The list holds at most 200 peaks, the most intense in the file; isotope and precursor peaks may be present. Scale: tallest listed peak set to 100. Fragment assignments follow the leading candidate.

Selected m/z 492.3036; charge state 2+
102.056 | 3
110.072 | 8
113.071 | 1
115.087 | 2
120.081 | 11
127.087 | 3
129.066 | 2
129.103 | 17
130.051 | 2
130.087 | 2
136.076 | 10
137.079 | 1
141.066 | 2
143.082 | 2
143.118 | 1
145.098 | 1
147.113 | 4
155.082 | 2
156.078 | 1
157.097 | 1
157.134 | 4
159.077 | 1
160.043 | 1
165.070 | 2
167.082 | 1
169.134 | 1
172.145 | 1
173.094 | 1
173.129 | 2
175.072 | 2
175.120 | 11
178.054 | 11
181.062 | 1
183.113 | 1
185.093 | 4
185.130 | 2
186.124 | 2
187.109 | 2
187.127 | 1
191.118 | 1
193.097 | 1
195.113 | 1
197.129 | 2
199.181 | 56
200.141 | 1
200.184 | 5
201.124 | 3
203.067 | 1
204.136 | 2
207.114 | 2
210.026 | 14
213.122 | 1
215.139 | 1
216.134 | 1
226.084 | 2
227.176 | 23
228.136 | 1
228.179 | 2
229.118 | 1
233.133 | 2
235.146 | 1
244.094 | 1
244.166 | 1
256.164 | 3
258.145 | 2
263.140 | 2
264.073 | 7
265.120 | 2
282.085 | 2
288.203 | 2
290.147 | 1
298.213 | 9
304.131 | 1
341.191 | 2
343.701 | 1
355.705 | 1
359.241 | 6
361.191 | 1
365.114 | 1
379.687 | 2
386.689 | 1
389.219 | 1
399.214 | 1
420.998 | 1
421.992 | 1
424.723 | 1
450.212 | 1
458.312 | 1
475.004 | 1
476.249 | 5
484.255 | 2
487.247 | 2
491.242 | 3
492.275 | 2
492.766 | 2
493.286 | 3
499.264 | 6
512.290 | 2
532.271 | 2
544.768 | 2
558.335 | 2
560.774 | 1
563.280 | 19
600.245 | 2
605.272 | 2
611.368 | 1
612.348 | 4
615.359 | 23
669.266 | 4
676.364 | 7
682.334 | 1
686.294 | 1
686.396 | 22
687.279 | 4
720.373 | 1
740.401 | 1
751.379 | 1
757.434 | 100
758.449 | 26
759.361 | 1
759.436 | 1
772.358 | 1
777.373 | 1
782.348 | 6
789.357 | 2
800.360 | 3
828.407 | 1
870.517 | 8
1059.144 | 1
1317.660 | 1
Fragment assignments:
mz,ion
175.120,y1 +R
558.335,y5
615.359,y6 +G
686.396,y7 +A
343.701,y7^2
757.434,y8 +A
870.517,y9 +I
227.176,b2 +II
298.213,b3 +A
740.401,y8-17
199.181,a2
115.087,AA-28 internal
129.066,AG internal
143.082,AA internal
157.134,IA-28 internal
185.130,IA internal
256.164,IAA internal
200.184,a2 iso1
228.179,b2 iso1
Hits:
- IIAAGANVVR: 0.99
Mods: none
Chemical formula: C43H78N14O12
Precursor mass error: +0.3 ppm
Explained intensity: 47%
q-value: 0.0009
Neutral mass: 982.593 Da
Residues the ladder does not order: A6-V9

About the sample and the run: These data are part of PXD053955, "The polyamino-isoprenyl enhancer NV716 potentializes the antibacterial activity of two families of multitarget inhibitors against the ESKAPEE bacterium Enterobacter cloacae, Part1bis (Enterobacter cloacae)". Organism of origin: Enterobacter cloacae. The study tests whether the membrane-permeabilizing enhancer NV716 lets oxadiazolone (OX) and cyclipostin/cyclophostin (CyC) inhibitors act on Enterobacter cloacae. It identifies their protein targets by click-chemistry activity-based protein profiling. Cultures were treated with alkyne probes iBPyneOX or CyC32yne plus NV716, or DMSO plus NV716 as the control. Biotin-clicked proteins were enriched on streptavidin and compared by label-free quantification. Sample details: strain: ATCC 23355; material: cell lysate; extract: streptavidin enrichment of click-labelled proteins. Peptides were generated by digestion with trypsin. Spectra from Q Exactive Plus. Multiply charged fragments may be listed at their singly charged m/z, since the data were charge-deconvoluted.